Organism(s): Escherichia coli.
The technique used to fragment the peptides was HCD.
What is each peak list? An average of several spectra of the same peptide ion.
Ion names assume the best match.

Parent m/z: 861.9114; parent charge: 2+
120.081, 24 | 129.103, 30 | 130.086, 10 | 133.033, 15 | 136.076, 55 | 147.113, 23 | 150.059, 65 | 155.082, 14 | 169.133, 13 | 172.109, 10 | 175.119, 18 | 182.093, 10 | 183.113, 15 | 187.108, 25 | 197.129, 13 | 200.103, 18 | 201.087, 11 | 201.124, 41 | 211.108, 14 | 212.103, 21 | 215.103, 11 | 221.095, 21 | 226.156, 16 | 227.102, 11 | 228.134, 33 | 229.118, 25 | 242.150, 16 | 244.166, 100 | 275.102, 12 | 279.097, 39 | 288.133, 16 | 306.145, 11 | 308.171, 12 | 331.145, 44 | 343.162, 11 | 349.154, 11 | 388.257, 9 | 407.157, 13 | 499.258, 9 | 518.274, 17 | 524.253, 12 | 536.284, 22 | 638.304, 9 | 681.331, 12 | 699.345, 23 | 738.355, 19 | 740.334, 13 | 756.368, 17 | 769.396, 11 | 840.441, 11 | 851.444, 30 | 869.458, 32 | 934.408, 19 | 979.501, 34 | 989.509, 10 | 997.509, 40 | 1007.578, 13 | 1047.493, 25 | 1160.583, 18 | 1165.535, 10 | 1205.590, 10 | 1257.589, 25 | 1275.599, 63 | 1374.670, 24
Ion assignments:
136.076,immonium Y
150.059,y1
172.109,int(QA-CO)
187.108,int(DV-CO)
200.103,int(QA)
201.124,a2
211.108,b2-H2O
215.103,int(DV)
221.095,y2
228.134,int(VQ)
229.118,b2
242.150,int(LQ)
279.097,int(YD)
308.171,int(LGH)
331.145,y3-H2O
343.162,int(DVQ)
349.154,y3
407.157,int(QYD)
499.258,b9^2+
518.274,b5-H2O
536.284,b5
638.304,b11^2+
681.331,b6-H2O
699.345,b6
738.355,b7-H2O
756.368,b7
851.444,b8-H2O
869.458,b8
979.501,b9-H2O
997.509,b9
1160.583,b10
1257.589,b11-H2O
1275.599,b11
1374.670,b12
Putative peptide: EVLGHYGLQYDVQAM
Probability: 99%
PTMs: none; Intensity explained: 62%; Bond coverage: 11 of 14